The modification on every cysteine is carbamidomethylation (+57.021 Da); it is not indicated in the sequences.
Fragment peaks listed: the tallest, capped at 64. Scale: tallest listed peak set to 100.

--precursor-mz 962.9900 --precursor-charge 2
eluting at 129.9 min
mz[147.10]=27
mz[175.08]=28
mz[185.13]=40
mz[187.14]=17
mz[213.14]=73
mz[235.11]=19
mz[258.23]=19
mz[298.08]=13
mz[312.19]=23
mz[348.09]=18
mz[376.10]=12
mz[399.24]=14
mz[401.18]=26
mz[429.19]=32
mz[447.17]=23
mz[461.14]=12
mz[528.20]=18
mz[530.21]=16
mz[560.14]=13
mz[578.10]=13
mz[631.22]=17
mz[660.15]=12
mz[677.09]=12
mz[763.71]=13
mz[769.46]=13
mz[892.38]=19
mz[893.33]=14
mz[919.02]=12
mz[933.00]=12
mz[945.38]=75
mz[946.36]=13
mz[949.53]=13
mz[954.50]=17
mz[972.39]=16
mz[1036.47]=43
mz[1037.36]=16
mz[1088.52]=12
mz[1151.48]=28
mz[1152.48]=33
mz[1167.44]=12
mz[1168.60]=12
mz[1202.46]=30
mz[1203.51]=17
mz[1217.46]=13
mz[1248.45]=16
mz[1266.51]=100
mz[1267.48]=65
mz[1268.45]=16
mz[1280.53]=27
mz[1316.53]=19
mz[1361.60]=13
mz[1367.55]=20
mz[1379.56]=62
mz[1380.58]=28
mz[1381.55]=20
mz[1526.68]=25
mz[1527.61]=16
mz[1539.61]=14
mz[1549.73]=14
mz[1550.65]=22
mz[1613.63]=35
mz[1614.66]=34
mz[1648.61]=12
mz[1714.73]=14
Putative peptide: IVVSFLDDGSNM(ox)TELIR (firm)
PTMs: oxidation on M12
Molecular formula: C83H137N21O29S
Precursor error: +2.2 ppm
Matched intensity: 50%
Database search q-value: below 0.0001
Source protein: RNA-binding protein 45 (Rbm45, Q8BHN5)
Residues: 317-333
Taxon: Mus musculus
Precursor neutral mass: 1923.965 Da
Residues the ladder does not order: I1-V2, G9-S10, N11-M12
Annotation:
175.08,y(1)
401.18,y(3)
530.21,y(4)
631.22,y(5)
892.38,y(7)
1036.47,y(9)
1151.48,y(10)
1266.51,y(11)
1379.56,y(12)
1526.68,y(13)
1613.63,y(14)
213.14,b(2)
312.19,b(3)
399.24,b(4)
1361.60,y(12)-18
528.20,b(5)-18
185.13,a(2)
893.33,y(7) M+1
1037.36,y(9) M+1
1267.48,y(11) M+1
1380.58,y(12) M+1
1527.61,y(13) M+1
1614.66,y(14) M+1

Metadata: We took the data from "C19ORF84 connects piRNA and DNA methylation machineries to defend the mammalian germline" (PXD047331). The specimen is from Mus musculus. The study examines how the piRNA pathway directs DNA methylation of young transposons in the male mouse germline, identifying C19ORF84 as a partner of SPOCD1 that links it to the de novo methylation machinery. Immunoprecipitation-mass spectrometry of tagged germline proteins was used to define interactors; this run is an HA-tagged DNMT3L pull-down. Protein cleavage by trypsin. MS instrument: Orbitrap Fusion Lumos | fragmentation: HCD. Fragment masses are of low resolution, good to about 0.5 m/z.